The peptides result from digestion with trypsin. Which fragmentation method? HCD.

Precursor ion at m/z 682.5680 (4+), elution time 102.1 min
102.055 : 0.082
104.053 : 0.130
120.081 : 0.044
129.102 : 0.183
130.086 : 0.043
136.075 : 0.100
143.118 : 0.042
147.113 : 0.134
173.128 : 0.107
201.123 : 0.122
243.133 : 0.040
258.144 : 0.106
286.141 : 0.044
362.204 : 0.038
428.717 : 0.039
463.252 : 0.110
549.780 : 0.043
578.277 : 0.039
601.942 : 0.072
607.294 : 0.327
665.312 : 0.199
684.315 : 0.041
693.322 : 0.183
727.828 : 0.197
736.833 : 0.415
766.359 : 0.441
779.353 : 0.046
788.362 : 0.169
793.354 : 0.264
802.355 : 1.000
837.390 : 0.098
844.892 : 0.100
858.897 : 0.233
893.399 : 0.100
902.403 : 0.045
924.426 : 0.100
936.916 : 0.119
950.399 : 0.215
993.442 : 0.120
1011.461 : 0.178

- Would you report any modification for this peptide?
  No, there is none to report.

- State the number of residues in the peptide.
  26 amino acid residues.

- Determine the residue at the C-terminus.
  It is lysine (K).

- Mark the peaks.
  y1 147.113
y4 362.204
y5 463.252
y6 578.277
y7 665.312
y8 766.359
y9 837.390
y10 924.426
y11 1011.461
b2 243.133
b7 2+ 428.717
b9 2+ 549.780
b10 2+ 607.294
b12 2+ 693.322
b13 2+ 736.833
b14 2+ 802.355
b15 2+ 858.897
b16 2+ 902.403
b16 3+ 601.942
y1-H2O 129.102
y1-NH3 130.086
y2-NH3 201.123
y11-H2O 993.442
b12-H2O 2+ 684.315
b13-H2O 2+ 727.828
b14-H2O 2+ 793.354
b16-H2O 2+ 893.399
b17-H2O 2+ 936.916
a1 102.055
imm(M) 104.053

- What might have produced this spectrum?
  ELARRDDIEDGDSMISSATSDTGSAK
Confidence in the match: secure, 99%

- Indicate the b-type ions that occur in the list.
  b2, b7, b9, b10, b12, b13, b14, b15 and b16.

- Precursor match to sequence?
  m/z calculated: 682.5648. Resulting error: +4.7 ppm.

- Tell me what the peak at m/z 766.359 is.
  That peak, m/z 766.359, is y8: the last 8 residues (TSDTGSAK), charge 1+.

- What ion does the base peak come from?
  The m/z 802.355 peak is b14 2+, meaning the first 14 residues (ELARRDDIEDGDSM), charge 2+.